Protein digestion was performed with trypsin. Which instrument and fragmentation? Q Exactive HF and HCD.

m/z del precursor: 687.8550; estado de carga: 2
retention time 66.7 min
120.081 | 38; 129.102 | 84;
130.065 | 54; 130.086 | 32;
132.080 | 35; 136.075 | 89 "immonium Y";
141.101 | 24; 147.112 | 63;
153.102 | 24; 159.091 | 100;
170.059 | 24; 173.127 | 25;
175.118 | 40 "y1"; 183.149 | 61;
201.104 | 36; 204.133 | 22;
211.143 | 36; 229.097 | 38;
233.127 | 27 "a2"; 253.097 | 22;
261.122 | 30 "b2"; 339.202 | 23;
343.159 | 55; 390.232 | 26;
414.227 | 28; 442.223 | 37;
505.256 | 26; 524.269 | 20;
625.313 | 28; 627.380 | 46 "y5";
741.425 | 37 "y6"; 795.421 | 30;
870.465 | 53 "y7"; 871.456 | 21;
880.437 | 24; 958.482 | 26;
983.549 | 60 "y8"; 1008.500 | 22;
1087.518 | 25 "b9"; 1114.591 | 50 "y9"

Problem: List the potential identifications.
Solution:
1) YPMLENPEILR: very high
Probably co-isolated: WTEYGLTFTEK (2+), giving y1 147.112, y4 524.269, y5 625.313, y7 795.421, y8 958.482